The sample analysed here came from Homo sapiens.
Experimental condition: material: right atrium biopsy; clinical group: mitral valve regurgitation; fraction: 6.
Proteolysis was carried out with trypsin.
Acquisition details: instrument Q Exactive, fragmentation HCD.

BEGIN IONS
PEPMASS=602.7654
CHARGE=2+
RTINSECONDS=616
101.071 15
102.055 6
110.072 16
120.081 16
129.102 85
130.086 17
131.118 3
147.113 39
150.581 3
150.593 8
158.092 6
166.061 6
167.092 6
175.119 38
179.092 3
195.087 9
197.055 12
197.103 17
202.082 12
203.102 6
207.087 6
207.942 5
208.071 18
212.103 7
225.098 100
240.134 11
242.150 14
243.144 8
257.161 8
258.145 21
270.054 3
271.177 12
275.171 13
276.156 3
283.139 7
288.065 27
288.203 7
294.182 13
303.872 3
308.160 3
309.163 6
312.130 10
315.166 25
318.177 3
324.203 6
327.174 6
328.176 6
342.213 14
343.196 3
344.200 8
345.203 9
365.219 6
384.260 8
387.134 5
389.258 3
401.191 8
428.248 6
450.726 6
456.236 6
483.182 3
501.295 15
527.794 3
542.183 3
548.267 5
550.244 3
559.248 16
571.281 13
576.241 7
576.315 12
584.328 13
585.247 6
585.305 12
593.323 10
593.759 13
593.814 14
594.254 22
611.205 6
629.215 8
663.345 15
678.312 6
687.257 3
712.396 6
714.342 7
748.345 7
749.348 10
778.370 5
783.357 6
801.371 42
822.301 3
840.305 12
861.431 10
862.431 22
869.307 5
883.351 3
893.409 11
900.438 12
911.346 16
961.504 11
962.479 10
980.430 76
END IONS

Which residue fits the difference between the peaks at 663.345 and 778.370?
The interval measures 115.025 and matches asparagine (N) with deamidation, residue mass 115.027.

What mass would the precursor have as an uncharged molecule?
Result 1203.516 Da; calc: (m/z − 1.00728) × 2.

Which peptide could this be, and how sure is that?
SHSDN[Deamidated]SPNAFK (99%)

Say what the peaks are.
147.113: y1 +K, 294.182: y2 +F, 365.219: y3 +A, 576.315: y5 +PN, 663.345: y6 +S, 778.370: y7 +N[Deamidated], 980.430: y9 +SD, 559.248: y10 2+ +H, 225.098: b2 +SH, 312.130: b3 +S, 542.183: b5 +DN[Deamidated], 629.215: b6 +S, 840.305: b8 +PN, 911.346: b9 +A, 129.102: y1-H2O, 130.086: y1-NH3, 550.244: y10-H2O 2+, 207.087: b2-H2O, 611.205: b6-H2O, 822.301: b8-H2O, 197.103: a2, 883.351: a9, 593.759: prec-H2O 2+, 594.254: prec-NH3 2+, 283.139: int. PNA, 110.072: imm H, 120.081: imm F

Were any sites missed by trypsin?
Count: 0.

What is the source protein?
Sorbin and SH3 domain-containing protein 2 (SORBS2, O94875), residues 152 to 162.

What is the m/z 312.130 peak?
The ion at m/z 312.130 is b3, corresponding to the first 3 residues (SHS), charge 1+.